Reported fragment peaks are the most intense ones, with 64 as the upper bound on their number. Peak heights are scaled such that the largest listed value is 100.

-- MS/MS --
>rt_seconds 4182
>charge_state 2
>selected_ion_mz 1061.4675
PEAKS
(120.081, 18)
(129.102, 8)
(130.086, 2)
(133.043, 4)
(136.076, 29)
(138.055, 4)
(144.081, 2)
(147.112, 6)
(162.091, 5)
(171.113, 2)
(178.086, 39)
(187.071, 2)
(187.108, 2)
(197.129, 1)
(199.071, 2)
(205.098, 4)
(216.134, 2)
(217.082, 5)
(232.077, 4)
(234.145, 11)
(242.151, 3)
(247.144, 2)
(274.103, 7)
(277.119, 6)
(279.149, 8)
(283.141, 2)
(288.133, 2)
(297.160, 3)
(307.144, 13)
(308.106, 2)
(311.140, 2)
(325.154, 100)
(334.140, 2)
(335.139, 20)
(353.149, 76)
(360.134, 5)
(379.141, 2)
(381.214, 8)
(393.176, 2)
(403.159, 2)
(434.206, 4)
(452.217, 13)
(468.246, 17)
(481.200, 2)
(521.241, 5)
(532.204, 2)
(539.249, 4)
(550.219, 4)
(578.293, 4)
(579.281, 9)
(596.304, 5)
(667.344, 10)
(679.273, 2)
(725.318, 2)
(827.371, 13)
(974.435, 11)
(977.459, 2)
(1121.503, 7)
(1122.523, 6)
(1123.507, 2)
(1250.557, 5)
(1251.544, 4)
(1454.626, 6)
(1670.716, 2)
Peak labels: {"y1 +K": 147.112, "y2 +S": 234.145, "y3 +F": 381.214, "y4 +S": 468.246, "y5 +Q": 596.304, "y6 +A": 667.344, "y7 +C[Carbamidomethyl]": 827.371, "y8 +F": 974.435, "y9 +F": 1121.503, "y10 +E": 1250.557, "y12 +GF": 1454.626, "y14 +SE": 1670.716, "b2 +[Acetyl]-YF": 353.149, "b3 +V": 452.217, "b4 +S": 539.249, "b6 +EG": 725.318, "y1-H2O": 129.102, "y1-NH3": 130.086, "y2-H2O": 216.134, "y5-H2O": 578.293, "y5-NH3": 579.281, "b2-H2O": 335.139, "b3-H2O": 434.206, "b4-H2O": 521.241, "a1": 178.086, "a2": 325.154, "internal EG": 187.071, "internal VS": 187.108, "internal SE-H2O": 199.071, "internal GF": 205.098, "internal SE": 217.082, "internal C[Carbamidomethyl]A": 232.077, "internal FV": 247.144, "internal SEG": 274.103, "internal FE": 277.119, "internal FC[Carbamidomethyl]": 308.106, "internal EGF": 334.140, "internal C[Carbamidomethyl]AQ": 360.134, "internal FC[Carbamidomethyl]A": 379.141, "immonium F": 120.081, "immonium C(cam)": 133.043, "immonium Y": 136.076}
Rank 1: [Acetyl]-YFVSEGFEFFC[Carbamidomethyl]AQSFSK
Certainty: 0.99
Modified residues: acetylation on the N-terminus and carbamidomethylation on C11
Chemical formula: C101H132N20O29S
Theoretical neutral mass: 2120.9190 Da
Matched intensity: 87%
Protein match: Aspartate aminotransferase, cytoplasmic (GOT1, P17174)
Location: 243-259
Organism: Homo sapiens
Residues the ladder does not order: Y1-F2

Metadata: The biological source of the sample is Homo sapiens. Sample details: material: ejaculated spermatozoa. The sample was digested using trypsin. Fragmented using HCD.